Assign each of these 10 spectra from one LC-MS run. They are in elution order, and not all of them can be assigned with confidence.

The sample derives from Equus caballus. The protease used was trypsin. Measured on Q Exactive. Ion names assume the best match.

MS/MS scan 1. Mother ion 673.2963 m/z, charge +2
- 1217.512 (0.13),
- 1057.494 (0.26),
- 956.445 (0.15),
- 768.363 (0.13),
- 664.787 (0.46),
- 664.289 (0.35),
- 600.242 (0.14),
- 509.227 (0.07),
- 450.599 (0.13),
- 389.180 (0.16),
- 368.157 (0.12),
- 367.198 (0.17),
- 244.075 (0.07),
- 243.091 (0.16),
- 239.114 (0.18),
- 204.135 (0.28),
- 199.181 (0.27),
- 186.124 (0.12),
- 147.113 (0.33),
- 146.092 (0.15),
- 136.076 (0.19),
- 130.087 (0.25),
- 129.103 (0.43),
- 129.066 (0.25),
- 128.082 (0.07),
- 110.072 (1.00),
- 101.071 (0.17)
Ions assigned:
* 147.113 = y1
* 204.135 = y2
* 367.198 = y3
* 768.363 = y6
* 956.445 = y8
* 1057.494 = y9
* 600.242 = b10²⁺
* 129.103 = y1-H2O
* 130.087 = y1-NH3
* 186.124 = y2-H2O
* 101.071 = a1
* 664.289 = precursor-H2O²⁺
* 664.787 = precursor-NH3²⁺
* 239.114 = internal-TH
* 110.072 = imm. H
* 136.076 = imm. Y
Hits:
- QC(+57.02)TSTHLEYGK + a sodium ion in place of a proton (+21.982 Da) (site open) (highly likely, 90%)
Taxon: Equus caballus

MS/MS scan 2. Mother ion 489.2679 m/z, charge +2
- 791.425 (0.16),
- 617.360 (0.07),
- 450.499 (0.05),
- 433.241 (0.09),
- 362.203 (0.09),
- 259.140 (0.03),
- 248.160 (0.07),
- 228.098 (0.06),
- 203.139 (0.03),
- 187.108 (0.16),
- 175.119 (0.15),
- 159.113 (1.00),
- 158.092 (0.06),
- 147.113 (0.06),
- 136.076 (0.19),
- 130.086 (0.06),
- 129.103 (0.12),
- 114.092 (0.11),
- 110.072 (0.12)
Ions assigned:
* 147.113 = y1
* 248.160 = y2
* 362.203 = y3
* 433.241 = y4
* 617.360 = y6
* 791.425 = y8
* 187.108 = b2
* 129.103 = y1-H2O
* 130.086 = y1-NH3
* 159.113 = a2
Hits:
- SVSSALANTK (almost certain, 99%)
Molecular formula: C40H72N12O16
Calculated monoisotopic mass: 976.5189 Da
Precursor error: +2.4 ppm
Taxon: Equus caballus

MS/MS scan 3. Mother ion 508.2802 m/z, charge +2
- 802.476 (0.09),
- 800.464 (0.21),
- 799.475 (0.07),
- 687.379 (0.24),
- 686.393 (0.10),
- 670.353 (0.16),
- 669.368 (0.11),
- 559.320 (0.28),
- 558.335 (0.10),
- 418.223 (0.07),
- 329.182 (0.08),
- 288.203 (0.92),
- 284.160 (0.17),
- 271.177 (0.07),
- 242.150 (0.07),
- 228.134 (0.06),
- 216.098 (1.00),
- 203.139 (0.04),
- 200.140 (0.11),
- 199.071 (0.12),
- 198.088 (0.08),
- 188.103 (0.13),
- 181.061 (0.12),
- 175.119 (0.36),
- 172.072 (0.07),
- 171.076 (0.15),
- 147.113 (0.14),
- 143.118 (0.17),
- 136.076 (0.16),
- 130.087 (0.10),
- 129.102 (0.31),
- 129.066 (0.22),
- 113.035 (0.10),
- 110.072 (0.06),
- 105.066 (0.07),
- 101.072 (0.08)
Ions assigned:
* 175.119 = y1
* 288.203 = y2
* 559.320 = y5
* 687.379 = y6
* 800.464 = y7
* 216.098 = b2
* 329.182 = b3
* 271.177 = y2-NH3
* 670.353 = y6-NH3
* 198.088 = b2-H2O
* 199.071 = b2-NH3
* 188.103 = a2
* 200.140 = internal-NI-CO
* 228.134 = internal-NI
* 242.150 = internal-IQ
* 101.072 = imm. Q
Hits:
- TNIQGVN(+0.98)LR (almost certain, 99%)
Molecular formula: C42H74N14O15
Calculated monoisotopic mass: 1014.5458 Da
Precursor error: +0.0 ppm
Taxon: Equus caballus

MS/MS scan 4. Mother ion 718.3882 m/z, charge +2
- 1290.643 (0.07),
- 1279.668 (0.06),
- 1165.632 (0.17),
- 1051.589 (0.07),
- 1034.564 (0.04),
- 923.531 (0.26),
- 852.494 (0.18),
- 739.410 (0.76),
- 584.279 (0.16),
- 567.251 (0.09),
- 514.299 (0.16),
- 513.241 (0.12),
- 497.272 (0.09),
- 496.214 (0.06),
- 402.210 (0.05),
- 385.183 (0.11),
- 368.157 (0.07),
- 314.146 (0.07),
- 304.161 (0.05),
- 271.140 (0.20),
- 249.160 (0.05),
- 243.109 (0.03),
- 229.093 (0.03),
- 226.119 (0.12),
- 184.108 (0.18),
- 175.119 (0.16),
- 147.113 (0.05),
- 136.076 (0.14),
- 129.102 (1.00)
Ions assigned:
* 175.119 = y1
* 304.161 = y2
* 514.299 = y4
* 739.410 = y6
* 852.494 = y7
* 923.531 = y8
* 1051.589 = y9
* 1165.632 = y10
* 1279.668 = y11
* 271.140 = b2
* 385.183 = b3
* 513.241 = b4
* 584.279 = b5
* 497.272 = y4-NH3
* 1034.564 = y9-NH3
* 368.157 = b3-NH3
* 496.214 = b4-NH3
* 567.251 = b5-NH3
* 129.102 = a1
* 226.119 = internal-PQ
* 229.093 = internal-NN
* 243.109 = internal-NQ
* 314.146 = internal-NQA
Hits:
- (+57.02)-VNNQALPQPIER (more likely than not, 75%)

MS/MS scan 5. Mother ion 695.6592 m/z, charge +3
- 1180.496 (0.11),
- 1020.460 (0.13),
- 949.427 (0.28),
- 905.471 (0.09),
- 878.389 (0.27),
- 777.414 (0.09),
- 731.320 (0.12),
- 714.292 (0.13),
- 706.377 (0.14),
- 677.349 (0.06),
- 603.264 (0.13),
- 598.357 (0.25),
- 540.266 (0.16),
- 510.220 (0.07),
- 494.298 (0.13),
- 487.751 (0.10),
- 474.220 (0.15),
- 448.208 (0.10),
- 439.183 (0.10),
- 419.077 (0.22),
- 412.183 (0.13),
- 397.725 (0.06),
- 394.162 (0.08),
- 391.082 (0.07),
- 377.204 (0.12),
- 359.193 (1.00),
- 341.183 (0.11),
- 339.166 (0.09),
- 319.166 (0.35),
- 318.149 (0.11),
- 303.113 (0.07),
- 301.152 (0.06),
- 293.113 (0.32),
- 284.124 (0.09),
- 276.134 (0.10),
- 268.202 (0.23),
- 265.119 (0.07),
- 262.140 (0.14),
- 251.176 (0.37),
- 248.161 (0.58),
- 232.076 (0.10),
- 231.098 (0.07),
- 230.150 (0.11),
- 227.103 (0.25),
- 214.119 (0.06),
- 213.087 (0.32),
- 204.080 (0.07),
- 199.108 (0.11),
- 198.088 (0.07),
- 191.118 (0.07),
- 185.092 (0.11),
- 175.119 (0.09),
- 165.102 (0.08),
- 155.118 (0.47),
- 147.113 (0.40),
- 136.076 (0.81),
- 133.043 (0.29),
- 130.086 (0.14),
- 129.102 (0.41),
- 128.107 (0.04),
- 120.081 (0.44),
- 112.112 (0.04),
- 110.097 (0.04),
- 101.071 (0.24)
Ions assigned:
* 147.113 = y1
* 262.140 = y2
* 359.193 = y3
* 474.220 = y4
* 603.264 = y5
* 731.320 = y6
* 878.389 = y7
* 949.427 = y8
* 1020.460 = y9
* 1180.496 = y10
* 268.202 = b2
* 494.298 = b4
* 706.377 = b6
* 777.414 = b7
* 905.471 = b8
* 129.102 = y1-H2O
* 130.086 = y1-NH3
* 341.183 = y3-H2O
* 714.292 = y6-NH3
* 251.176 = b2-NH3
* 112.112 = a1
* 284.124 = internal-PDA
* 303.113 = internal-C(+57.02)AA
* 412.183 = internal-PDAQ
* 439.183 = internal-PEPD
* 510.220 = internal-PEPDA
* 101.071 = imm. Q
* 120.081 = imm. F
* 133.043 = imm. C(cam)
Hits:
- (+26.02)-LKPEPDAQC(+57.02)AAFQEDPDK (highly likely, 90%)
Calculated monoisotopic mass: 2083.9521 Da
Precursor error: +1.8 ppm

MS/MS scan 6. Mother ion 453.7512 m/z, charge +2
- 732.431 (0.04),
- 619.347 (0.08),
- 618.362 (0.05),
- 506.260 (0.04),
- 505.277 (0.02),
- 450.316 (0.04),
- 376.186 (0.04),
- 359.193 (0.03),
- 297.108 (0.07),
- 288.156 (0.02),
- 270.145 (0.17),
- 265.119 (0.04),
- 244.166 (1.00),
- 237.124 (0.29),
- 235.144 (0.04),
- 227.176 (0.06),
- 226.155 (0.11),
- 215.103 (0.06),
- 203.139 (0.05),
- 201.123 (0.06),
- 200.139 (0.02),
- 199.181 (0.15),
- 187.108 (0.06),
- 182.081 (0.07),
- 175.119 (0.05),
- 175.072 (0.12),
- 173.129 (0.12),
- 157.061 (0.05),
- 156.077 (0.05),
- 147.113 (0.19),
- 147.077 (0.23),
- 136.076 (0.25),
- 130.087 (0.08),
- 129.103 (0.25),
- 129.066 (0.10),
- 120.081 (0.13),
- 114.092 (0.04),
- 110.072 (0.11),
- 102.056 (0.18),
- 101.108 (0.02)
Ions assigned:
* 147.113 = y1
* 244.166 = y2
* 359.193 = y3
* 506.260 = y4
* 619.347 = y5
* 732.431 = y6
* 175.072 = b2
* 288.156 = b3
* 129.103 = y1-H2O
* 130.087 = y1-NH3
* 226.155 = y2-H2O
* 157.061 = b2-H2O
* 270.145 = b3-H2O
* 147.077 = a2
* 173.129 = internal-SL-CO
* 199.181 = internal-LL-CO
* 201.123 = internal-SL
* 227.176 = internal-LL
* 376.186 = internal-LFN(+0.98)
* 101.108 = imm. K
* 120.081 = imm. F
Hits:
- SSLLFN(+0.98)PK (almost certain, 99%)
Molecular formula: C42H67N9O13
Calculated monoisotopic mass: 905.4858 Da
Precursor error: +2.2 ppm
Taxon: Equus caballus

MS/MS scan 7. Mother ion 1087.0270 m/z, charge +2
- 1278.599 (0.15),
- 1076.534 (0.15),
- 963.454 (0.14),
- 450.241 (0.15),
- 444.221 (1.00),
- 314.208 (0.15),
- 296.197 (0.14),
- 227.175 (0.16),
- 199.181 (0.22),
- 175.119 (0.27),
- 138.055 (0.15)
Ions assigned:
* 175.119 = y1
* 444.221 = y4
* 963.454 = y8
* 1076.534 = y9
* 1278.599 = y11
* 227.175 = b2
* 314.208 = b3
* 296.197 = b3-H2O
* 199.181 = a2
Hits:
- LISVDTEHSDIYLQN(+0.98)GPDR (highly likely, 90%)
Molecular formula: C93H145N25O35
Calculated monoisotopic mass: 2172.0335 Da
Precursor error: +2.7 ppm
Taxon: Equus caballus

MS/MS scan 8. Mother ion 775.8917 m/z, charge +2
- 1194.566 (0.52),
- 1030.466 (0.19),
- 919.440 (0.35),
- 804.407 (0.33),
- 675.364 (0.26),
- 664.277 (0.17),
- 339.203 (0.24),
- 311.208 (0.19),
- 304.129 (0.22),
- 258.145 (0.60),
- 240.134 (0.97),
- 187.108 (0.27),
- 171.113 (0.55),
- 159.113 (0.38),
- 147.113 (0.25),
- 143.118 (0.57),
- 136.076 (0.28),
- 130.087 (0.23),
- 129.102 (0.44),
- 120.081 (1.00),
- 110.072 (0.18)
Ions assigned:
* 147.113 = y1
* 675.364 = y6
* 804.407 = y7
* 919.440 = y8
* 1194.566 = y10
* 171.113 = b2
* 258.145 = b3
* 129.102 = y1-H2O
* 130.087 = y1-NH3
* 1030.466 = y9-NH3
* 240.134 = b3-H2O
* 339.203 = b4-H2O
* 143.118 = a2
* 159.113 = internal-SV-CO
* 187.108 = internal-SV
* 120.081 = imm. F
Hits:
- GLSVFQDEGTQELK (almost certain, 99%)
Molecular formula: C67H107N17O25
Calculated monoisotopic mass: 1549.7624 Da
Precursor error: +4.2 ppm
Taxon: Equus caballus

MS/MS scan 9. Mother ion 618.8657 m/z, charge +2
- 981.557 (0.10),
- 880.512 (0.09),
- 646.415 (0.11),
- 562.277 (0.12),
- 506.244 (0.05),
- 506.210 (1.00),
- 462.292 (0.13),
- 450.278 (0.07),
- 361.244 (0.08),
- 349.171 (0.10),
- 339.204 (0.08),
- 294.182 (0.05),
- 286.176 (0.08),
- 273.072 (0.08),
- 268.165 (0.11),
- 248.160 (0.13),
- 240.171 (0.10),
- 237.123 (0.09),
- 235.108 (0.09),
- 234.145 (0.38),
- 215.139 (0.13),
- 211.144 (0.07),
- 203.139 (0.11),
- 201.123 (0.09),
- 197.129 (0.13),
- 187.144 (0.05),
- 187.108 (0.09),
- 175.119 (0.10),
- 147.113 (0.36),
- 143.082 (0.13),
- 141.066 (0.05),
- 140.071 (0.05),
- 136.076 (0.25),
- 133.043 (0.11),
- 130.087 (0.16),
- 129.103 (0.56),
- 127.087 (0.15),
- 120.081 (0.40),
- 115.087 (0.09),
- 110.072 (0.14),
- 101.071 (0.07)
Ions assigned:
* 147.113 = y1
* 248.160 = y2
* 361.244 = y3
* 462.292 = y4
* 646.415 = y6
* 880.512 = y8
* 981.557 = y9
* 143.082 = b2
* 129.103 = y1-H2O
* 130.087 = y1-NH3
* 339.204 = b4-H2O
* 115.087 = a2
* 268.165 = internal-AIT-H2O
* 286.176 = internal-AIT
* 136.076 = imm. Y
Hits:
- AAITAYALTLTK (almost certain, 99%)
Molecular formula: C57H97N13O17
Calculated monoisotopic mass: 1235.7125 Da
Precursor error: +3.5 ppm
Taxon: Equus caballus

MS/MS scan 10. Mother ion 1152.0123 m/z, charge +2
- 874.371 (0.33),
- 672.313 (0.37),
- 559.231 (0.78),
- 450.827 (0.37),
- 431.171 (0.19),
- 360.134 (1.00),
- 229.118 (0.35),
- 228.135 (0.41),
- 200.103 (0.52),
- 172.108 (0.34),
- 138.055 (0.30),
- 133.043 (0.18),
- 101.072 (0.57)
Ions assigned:
* 200.103 = b2
* 360.134 = b3
* 431.171 = b4
* 559.231 = b5
* 672.313 = b6
* 874.371 = b8
* 228.135 = y2-H2O
* 229.118 = y2-NH3
* 101.072 = a1
* 172.108 = a2
* 133.043 = imm. C(cam)
Hits:
- (+57.02)-AAC(+57.02)AQLSDFLQEYGTQGC(+57.02)QV (about even, 40%)